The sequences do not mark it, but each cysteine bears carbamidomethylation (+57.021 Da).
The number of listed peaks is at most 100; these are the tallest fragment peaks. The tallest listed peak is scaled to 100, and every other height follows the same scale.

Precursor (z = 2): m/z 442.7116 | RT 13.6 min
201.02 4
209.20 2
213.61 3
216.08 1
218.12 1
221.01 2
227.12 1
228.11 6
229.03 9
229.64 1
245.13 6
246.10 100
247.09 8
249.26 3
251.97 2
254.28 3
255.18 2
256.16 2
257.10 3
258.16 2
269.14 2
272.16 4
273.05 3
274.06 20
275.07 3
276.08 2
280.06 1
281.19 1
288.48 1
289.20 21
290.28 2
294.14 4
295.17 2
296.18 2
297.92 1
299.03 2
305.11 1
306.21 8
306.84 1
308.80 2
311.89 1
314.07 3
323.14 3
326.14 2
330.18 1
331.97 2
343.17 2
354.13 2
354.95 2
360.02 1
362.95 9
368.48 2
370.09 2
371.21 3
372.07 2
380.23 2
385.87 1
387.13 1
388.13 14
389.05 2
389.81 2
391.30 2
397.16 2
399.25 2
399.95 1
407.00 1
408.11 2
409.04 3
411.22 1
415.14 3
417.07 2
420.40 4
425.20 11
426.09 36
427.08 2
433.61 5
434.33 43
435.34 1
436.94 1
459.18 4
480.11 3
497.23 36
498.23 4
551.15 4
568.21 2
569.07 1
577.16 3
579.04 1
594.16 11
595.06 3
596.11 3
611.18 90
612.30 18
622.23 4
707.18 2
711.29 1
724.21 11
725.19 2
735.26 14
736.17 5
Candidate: CLNAHNR (0.99)
Mods: only the fixed ones
Calculated monoisotopic mass: 883.4083 Da
Protein: Queuine tRNA-ribosyltransferase (tgt, O32053)
Protein positions: 176-182
Organism: Bacillus subtilis
Observed mass: 883.409 Da
Assigned peaks:
m/z 289.20: y(2)
m/z 426.09: y(3)
m/z 497.23: y(4)
m/z 611.18: y(5)
m/z 724.21: y(6)
m/z 362.95: y(6)++
m/z 274.06: b(2)
m/z 388.13: b(3)
m/z 459.18: b(4)
m/z 594.16: y(5)-NH3
m/z 256.16: b(2)-H2O
m/z 370.09: b(3)-H2O
m/z 246.10: a(2)
m/z 389.05: b(3) isotope
m/z 427.08: y(3) isotope
m/z 498.23: y(4) isotope
m/z 595.06: y(5)-NH3 isotope
m/z 612.30: y(5) isotope
m/z 725.19: y(6) isotope

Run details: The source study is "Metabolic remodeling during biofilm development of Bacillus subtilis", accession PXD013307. The sample analysed here came from Bacillus subtilis subsp. subtilis NCIB 3610 = ATCC 6051 = DSM 10. Experimental condition: strain: NCIB 3610; material: pellicle biofilm cells; time: 32 h. The sample was digested using trypsin. The fragments were produced by HCD. Fragment m/z values are accurate only to about 0.5.